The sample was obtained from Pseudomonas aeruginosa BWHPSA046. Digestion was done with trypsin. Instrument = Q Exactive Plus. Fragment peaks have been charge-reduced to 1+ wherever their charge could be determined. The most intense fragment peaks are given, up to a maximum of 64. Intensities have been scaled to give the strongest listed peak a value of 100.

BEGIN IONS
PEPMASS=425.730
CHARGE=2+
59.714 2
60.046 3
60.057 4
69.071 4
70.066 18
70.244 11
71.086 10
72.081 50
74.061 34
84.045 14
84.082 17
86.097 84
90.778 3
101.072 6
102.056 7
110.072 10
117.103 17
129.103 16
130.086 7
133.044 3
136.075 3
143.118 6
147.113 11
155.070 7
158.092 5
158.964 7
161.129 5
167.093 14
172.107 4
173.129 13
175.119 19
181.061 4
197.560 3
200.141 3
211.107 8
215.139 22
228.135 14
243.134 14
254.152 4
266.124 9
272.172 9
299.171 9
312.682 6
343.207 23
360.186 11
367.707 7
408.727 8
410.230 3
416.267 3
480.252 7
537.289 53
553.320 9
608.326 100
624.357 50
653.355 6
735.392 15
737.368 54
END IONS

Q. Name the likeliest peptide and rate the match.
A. IEAH(cam)APR (0.90)

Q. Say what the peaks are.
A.
y1 175.119
y2 272.172
y3 343.207
y4 537.289
y5 608.326
y6 737.368
b2 243.134
y1-NH3 158.092
y6-H2O^2+ 360.186
a2 215.139
internal-AH(cam) 266.124
immonium P 70.066
immonium E-H2O 84.045
immonium L/I 86.097
immonium E 102.056
immonium H 110.072